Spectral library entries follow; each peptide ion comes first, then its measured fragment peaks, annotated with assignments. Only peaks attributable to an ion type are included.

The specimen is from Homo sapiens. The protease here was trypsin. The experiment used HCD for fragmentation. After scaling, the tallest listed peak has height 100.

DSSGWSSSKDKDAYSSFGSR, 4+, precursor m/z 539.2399
* 120.081	43 [immonium F]
* 136.076	88 [immonium Y]
* 159.092	80 [immonium W]
* 175.071	100 [a2]
* 175.119	10 [y1]
* 185.056	17 [b2-H2O]
* 203.066	39 [b2]
* 272.087	10 [b3-H2O]
* 319.173	59 [y3]
* 331.139	16 [internal SGW]
* 466.241	43 [y4]
* 553.273	41 [y5]
* 603.282	11 [y16+++]
* 622.287	22 [y17+++]
* 640.305	61 [y6]
* 651.297	32 [y18+++]
* 767.859	20 [y14++]
* 803.368	24 [y7]
* 811.376	43 [y15++]
* 874.401	12 [y8]
How sure: 99%